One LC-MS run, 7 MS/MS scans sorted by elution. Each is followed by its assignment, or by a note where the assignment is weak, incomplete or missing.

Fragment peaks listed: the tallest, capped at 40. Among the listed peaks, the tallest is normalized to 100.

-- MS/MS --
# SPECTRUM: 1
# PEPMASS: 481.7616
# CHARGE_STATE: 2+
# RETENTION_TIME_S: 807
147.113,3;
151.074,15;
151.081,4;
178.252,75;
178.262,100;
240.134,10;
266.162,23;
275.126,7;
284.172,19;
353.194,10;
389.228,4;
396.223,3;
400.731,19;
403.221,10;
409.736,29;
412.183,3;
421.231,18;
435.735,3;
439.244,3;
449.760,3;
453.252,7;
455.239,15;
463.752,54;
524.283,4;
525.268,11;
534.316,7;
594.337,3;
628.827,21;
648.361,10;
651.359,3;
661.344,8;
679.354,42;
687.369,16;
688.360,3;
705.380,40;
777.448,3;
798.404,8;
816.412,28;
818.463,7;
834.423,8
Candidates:
#1 GSLGNIHHK (prob. 99%)
Monoisotopic mass: 961.5094 Da
Peak identities: 147.113 y1, 240.134 b3-18, 266.162 y2-18, 275.126 int(HH), 284.172 y2, 353.194 y6(2+), 403.221 y3-18, 409.736 y7(2+), 412.183 b5-17, 421.231 y3, 453.252 y8(2+), 524.283 b6-18, 525.268 b6-17, 534.316 y4, 648.361 y5, 651.359 a7, 661.344 b7-18, 679.354 b7, 688.360 y6-17, 705.380 y6, 798.404 b8-18, 816.412 b8, 818.463 y7

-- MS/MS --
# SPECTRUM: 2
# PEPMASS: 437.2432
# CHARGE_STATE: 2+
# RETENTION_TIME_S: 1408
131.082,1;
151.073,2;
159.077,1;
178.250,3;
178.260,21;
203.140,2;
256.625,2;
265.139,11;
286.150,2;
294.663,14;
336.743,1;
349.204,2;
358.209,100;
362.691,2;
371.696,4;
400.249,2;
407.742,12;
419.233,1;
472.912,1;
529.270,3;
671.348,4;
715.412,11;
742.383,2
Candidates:
#1 SAPSRATAL (prob. 55%)
#2 SARIQDAL (prob. 25%)
#3 SANAAKQAI (prob. 5%)
Peak identities for the leading candidate: 131.082 a2, 159.077 b2, 203.140 y2, 349.204 y7-18(2+), 358.209 y7(2+), 362.691 b8-18(2+), 371.696 b8(2+), 671.348 b7, 715.412 y7, 742.383 b8

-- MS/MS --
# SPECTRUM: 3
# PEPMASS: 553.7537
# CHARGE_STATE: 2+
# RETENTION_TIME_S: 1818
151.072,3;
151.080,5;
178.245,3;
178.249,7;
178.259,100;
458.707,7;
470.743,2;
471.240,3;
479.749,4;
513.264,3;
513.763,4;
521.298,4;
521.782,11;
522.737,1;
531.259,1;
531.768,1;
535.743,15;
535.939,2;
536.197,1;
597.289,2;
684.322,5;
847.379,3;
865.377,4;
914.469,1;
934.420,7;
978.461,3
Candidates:
#1 ATSYSSEFSK (prob. 90%)
Monoisotopic mass: 1105.4928 Da
Peak identities: 458.707 y8-18(2+), 597.289 y5, 684.322 y6, 847.379 y7, 934.420 y8

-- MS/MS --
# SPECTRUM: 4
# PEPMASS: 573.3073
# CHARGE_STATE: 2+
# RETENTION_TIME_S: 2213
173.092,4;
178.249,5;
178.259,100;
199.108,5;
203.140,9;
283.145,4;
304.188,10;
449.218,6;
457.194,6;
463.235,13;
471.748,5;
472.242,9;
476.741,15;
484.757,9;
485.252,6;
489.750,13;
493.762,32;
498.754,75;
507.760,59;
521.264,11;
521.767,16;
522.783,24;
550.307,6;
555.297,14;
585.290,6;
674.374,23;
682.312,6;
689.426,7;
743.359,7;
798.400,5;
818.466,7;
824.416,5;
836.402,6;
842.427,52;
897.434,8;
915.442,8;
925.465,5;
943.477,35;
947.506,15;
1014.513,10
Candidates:
#1 TPEEKSAVTAL (prob. 99%)
Monoisotopic mass: 1144.5976 Da
Peak identities: 173.092 int(TA), 199.108 b2, 203.140 y2, 304.188 y3, 457.194 b4, 463.235 b9-18(2+), 472.242 b9(2+), 498.754 b10-18(2+), 507.760 b10(2+), 522.783 y10(2+), 585.290 b5, 689.426 y7, 743.359 b7, 818.466 y8, 824.416 b8-18, 842.427 b8, 925.465 b9-18, 943.477 b9, 947.506 y9, 1014.513 b10

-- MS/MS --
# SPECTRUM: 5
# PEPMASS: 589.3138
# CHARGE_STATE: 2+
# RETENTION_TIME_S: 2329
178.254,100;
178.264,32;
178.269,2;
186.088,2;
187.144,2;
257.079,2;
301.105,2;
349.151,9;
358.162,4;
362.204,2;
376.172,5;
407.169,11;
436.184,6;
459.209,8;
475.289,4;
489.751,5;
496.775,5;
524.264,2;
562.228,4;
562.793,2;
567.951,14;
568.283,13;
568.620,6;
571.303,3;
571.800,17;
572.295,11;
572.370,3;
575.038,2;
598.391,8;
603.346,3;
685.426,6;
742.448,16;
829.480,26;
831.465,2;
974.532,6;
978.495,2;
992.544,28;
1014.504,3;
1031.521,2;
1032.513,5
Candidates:
#1 GQYSGSPQLLK (prob. 99%)
Monoisotopic mass: 1176.6139 Da
Peak identities: 186.088 b2, 349.151 b3, 436.184 b4, 496.775 y9(2+), 562.228 b6-18, 598.391 y5, 685.426 y6, 742.448 y7, 829.480 y8, 974.532 y9-18, 992.544 y9, 1031.521 b10

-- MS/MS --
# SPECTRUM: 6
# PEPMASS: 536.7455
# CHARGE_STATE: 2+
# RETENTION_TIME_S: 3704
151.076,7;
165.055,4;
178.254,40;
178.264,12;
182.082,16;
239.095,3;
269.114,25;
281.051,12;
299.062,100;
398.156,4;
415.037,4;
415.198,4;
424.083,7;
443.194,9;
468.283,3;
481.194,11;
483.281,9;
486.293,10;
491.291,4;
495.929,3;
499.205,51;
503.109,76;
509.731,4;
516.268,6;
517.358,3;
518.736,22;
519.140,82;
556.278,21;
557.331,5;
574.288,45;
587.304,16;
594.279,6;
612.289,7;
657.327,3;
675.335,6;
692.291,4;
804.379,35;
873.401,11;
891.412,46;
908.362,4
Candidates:
#1 EPSFITESY (prob. 99%)
Monoisotopic mass: 1071.4761 Da
Peak identities: 182.082 y1, 269.114 y2, 398.156 y3, 443.194 b4-18, 481.194 y4-18, 499.205 y4, 556.278 b5-18, 574.288 b5, 594.279 y5-18, 612.289 y5, 657.327 b6-18, 675.335 b6, 804.379 b7, 873.401 b8-18, 891.412 b8

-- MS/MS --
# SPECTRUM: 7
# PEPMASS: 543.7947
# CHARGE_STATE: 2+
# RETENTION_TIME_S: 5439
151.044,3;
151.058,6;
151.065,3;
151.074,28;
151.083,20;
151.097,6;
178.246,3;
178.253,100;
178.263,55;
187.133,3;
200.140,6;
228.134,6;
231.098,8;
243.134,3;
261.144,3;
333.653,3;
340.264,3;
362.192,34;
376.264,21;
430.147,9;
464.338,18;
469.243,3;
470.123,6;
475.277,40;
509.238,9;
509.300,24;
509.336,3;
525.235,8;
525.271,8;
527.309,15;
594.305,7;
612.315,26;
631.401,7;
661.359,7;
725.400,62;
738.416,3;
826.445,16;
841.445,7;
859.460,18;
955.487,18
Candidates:
#1 NIPTWLTEL (prob. 99%)
Monoisotopic mass: 1085.5757 Da
Peak identities: 200.140 a2, 228.134 b2, 231.098 int(TE), 243.134 y2-18, 261.144 y2, 362.192 y3, 475.277 y4, 594.305 b5-18, 612.315 b5, 661.359 y5, 725.400 b6, 826.445 b7, 841.445 y7-18, 859.460 y7, 955.487 b8

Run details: The specimen is from Homo sapiens. Sample conditions: material: brain tumor tissue; clinical group: medulloblastoma; extract: HLA class I immunoprecipitation (W6/32). No enzymatic digestion preceded the measurement of these peptides. Mass spectrometer: Orbitrap Fusion Lumos. Fragmentation method: CID.